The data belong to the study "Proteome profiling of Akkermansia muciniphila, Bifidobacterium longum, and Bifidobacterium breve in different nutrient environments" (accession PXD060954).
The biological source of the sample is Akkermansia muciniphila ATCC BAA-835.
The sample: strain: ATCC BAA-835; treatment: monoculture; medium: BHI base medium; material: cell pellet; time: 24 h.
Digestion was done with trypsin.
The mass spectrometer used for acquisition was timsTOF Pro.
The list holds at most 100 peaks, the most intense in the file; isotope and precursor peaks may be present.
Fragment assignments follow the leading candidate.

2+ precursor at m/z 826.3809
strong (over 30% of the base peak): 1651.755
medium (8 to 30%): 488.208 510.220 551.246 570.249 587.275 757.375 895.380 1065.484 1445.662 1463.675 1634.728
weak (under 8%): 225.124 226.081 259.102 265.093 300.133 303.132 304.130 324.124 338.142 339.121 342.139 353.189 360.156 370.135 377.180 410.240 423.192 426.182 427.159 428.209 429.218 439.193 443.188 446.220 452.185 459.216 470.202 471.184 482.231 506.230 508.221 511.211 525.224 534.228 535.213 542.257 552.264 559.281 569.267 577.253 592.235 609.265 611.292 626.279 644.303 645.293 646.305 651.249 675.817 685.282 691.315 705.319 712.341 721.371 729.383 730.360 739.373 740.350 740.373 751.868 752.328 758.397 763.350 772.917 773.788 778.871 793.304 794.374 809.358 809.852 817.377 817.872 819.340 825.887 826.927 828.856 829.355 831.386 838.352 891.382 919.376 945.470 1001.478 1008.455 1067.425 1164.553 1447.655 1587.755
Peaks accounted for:
mz,ion
423.192,y(3) +M(ox)EK
510.220,y(4) +S
838.352,y(7) +DNV
895.380,y(8) +G
1008.455,y(9) +I
1065.484,y(10) +G
1164.553,y(11) +V
1463.675,y(14) +NGQ
303.132,b(3) +STN
360.156,b(4) +G
488.208,b(5) +Q
587.275,b(6) +V
644.303,b(7) +G
757.375,b(8) +I
446.220,y(4)-64
705.319,y(6)-18
831.386,y(8)-64
439.193,y(8)-18(2+)
1445.662,y(14)-18
342.139,b(4)-18
470.202,b(5)-18
471.184,b(5)-17
569.267,b(6)-18
570.249,b(6)-17
626.279,b(7)-18
739.373,b(8)-18
740.350,b(8)-17
559.281,a(6)
729.383,a(8)
817.377,prec-18(2+)
817.872,prec-17(2+)
1651.755,prec
740.373,b(8)-18 isotope
Ranking:
* STNGQVGIGDNVSM(ox)EK	very strong, 99%
Theoretical neutral mass: 1650.7519 Da
Bonds covered: 10 of 15
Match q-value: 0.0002
Species: Akkermansia muciniphila
Cleavage: one end was not made by the enzyme